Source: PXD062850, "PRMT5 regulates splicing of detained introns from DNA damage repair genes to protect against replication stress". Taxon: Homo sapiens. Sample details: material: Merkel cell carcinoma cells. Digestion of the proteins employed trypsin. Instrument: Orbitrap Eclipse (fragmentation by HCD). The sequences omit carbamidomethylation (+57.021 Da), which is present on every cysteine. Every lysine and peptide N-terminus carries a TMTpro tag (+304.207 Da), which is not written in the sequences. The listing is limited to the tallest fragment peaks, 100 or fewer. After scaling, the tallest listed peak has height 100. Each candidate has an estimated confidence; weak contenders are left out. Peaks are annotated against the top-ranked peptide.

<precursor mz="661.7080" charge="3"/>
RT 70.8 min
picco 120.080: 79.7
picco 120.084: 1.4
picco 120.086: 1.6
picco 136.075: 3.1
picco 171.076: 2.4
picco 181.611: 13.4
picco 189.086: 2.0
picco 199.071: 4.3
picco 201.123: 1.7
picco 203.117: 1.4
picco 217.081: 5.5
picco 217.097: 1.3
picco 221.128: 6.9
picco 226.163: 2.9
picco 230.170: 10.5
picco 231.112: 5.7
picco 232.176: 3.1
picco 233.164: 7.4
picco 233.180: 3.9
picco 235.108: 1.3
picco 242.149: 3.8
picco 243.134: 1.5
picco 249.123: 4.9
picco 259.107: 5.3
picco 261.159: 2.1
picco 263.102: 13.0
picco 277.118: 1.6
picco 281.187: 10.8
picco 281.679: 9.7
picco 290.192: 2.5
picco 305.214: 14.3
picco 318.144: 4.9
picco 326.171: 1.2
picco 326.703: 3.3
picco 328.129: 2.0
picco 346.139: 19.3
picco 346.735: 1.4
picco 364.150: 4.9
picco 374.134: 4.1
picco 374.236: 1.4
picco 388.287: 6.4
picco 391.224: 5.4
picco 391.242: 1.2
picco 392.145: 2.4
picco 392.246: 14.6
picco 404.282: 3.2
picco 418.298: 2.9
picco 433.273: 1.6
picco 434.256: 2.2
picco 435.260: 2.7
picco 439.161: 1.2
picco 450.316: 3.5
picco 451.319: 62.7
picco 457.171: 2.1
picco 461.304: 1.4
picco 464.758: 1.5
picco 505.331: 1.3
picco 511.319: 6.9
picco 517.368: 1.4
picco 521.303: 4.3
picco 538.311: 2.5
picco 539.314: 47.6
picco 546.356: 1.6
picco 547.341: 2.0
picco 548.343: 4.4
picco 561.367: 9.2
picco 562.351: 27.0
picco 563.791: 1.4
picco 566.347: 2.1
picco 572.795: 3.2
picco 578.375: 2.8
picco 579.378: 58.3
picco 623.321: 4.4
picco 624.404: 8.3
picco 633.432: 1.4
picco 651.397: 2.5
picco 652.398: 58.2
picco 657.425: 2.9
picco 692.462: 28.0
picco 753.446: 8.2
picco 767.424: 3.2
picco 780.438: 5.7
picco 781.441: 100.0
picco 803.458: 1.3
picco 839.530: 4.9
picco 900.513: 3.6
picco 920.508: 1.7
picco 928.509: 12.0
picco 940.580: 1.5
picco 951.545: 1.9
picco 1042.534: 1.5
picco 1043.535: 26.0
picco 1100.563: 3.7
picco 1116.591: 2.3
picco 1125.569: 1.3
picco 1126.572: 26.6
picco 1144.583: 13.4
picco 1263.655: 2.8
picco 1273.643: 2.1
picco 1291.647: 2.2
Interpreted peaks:
- 451.319: y1+ +K
- 226.163: y1++
- 579.378: y2+ +Q
- 290.192: y2++
- 692.462: y3+ +I
- 346.735: y3++
- 839.530: y4+ +F
- 940.580: y5+ +T
- 392.246: b1+ +S
- 539.314: b2+ +F
- 652.398: b3+ +I
- 781.441: b4+ +E
- 928.509: b5+ +F
- 1043.535: b6+ +D
- 1144.583: b7+ +T
- 1291.647: b8+ +F
- 561.367: y2-H2O+
- 562.351: y2-NH3+
- 281.679: y2-NH3++
- 521.303: b2-H2O+
- 1126.572: b7-H2O+
- 1273.643: b8-H2O+
- 511.319: a2+
- 624.404: a3+
- 753.446: a4+
- 900.513: a5+
- 1116.591: a7+
- 1263.655: a8+
- 189.086: internal DT-CO
- 199.071: internal DT-H2O
- 217.081: internal DT
- 221.128: internal TF-CO
- 231.112: internal TF-H2O
- 233.164: internal FI-CO
- 235.108: internal FD-CO
- 242.149: internal IQ
- 243.134: internal IE
- 249.123: internal TF
- 259.107: internal EF-H2O
- 261.159: internal FI
- 263.102: internal FD
- 277.118: internal EF
- 346.139: internal FDT-H2O
- 364.150: internal FDT
- 374.134: internal EFD-H2O
- 392.145: internal EFD
- 120.080: F immonium
- 305.214: whole tag
Candidates, best first:
1. SFIEFDTFIQK (prob. 99%)
Modifications: only the fixed ones
Elemental formula: C82[13C]14H145N15[15N]4O25
Calculated monoisotopic mass: 1982.1010 Da
Explained intensity: 82%
Cleavages seen: 10 of 10
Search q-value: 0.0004
From protein: Vesicle-trafficking protein SEC22b (SEC22B, O75396)
Residues: 111-121
Taxon: Homo sapiens
Precursor neutral mass: 1982.102 Da
Peptide ends: one end was not made by the enzyme
Residues the ladder does not order: none